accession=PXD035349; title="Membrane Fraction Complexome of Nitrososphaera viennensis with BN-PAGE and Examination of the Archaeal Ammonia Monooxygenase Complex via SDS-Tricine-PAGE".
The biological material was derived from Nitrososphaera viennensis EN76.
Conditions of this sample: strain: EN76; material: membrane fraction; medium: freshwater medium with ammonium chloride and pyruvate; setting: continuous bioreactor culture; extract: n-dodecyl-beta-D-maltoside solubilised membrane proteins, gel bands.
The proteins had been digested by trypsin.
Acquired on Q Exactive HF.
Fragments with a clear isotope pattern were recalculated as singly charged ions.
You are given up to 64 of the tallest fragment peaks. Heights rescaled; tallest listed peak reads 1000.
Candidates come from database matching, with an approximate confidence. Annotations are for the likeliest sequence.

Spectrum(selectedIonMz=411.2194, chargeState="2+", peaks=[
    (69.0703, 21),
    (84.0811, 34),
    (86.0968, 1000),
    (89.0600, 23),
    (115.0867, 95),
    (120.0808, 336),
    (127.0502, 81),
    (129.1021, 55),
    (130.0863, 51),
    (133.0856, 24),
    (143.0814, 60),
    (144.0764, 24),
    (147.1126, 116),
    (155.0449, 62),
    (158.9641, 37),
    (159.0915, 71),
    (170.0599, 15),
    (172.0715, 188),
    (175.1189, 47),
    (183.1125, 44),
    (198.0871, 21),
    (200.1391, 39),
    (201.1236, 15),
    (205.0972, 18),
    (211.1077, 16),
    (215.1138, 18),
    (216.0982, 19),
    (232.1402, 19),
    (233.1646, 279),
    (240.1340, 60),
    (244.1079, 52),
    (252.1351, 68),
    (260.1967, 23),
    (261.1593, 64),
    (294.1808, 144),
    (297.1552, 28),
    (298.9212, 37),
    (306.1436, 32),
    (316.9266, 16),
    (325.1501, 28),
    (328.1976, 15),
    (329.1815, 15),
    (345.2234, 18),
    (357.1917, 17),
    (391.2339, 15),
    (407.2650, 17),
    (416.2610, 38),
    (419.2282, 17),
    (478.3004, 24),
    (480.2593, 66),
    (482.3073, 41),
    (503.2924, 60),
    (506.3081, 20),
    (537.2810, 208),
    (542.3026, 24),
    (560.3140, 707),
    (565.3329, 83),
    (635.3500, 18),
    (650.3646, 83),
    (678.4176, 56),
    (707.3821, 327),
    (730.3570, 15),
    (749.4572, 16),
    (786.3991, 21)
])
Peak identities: 147.1126: y1, 294.1808: y2, 480.2593: y3, 537.2810: y4, 650.3646: y5, 172.0715: b2, 129.1021: y1-H2O, 130.0863: y1-NH3, 155.0449: b2-NH3, 325.1501: b4-NH3, 144.0764: a2, 244.1079: internal-GW, 357.1917: internal-LGW, 84.0811: imm. K-NH3, 86.0968: imm. L/I, 120.0808: imm. F, 159.0915: imm. W
Best candidate: GNLGWFK
ID confidence: 0.99
PTMs: none | Intensity explained: 48% | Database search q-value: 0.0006 | From protein: dolichyl-phosphooligosaccharide-protein glycotransferase (NVIE_025270, A0A060HUN4) | Observed mass: 820.424 Da